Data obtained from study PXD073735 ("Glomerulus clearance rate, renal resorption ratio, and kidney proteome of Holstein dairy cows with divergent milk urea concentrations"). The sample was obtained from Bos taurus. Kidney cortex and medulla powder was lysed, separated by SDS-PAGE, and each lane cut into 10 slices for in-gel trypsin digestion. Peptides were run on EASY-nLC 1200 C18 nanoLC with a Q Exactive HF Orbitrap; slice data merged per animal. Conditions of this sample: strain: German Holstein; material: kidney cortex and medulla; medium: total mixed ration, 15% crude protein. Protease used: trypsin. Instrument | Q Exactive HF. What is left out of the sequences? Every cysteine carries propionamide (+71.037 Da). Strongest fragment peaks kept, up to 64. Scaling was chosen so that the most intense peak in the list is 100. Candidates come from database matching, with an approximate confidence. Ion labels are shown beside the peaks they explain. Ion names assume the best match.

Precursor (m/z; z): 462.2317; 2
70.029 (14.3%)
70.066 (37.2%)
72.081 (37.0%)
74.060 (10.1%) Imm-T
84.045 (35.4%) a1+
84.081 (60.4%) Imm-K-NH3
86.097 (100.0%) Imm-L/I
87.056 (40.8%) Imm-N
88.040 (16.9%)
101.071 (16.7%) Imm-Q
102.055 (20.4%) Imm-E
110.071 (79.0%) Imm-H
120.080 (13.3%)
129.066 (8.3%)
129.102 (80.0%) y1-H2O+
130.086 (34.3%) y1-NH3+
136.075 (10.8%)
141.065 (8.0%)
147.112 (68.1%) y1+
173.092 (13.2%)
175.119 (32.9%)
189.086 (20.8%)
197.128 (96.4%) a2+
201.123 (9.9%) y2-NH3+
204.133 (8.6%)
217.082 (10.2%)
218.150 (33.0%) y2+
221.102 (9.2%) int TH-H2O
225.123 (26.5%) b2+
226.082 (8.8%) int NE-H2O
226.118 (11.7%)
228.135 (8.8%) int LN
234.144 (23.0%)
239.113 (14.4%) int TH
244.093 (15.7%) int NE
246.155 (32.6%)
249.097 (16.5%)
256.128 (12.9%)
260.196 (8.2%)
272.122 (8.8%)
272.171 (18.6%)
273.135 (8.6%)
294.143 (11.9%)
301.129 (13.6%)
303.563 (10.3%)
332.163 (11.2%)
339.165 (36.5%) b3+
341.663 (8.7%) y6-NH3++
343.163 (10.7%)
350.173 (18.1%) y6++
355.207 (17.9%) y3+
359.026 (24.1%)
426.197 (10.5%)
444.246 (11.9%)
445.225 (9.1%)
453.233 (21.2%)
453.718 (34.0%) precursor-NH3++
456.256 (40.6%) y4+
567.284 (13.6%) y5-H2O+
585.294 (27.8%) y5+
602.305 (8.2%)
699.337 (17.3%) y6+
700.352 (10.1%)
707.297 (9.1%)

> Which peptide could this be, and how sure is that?
  [-17.0265]-QLNETHAK	firm, 99%

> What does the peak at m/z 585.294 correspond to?
The peak at m/z 585.294 belongs to y5+, i.e. the last 5 residues (ETHAK), charge 1+.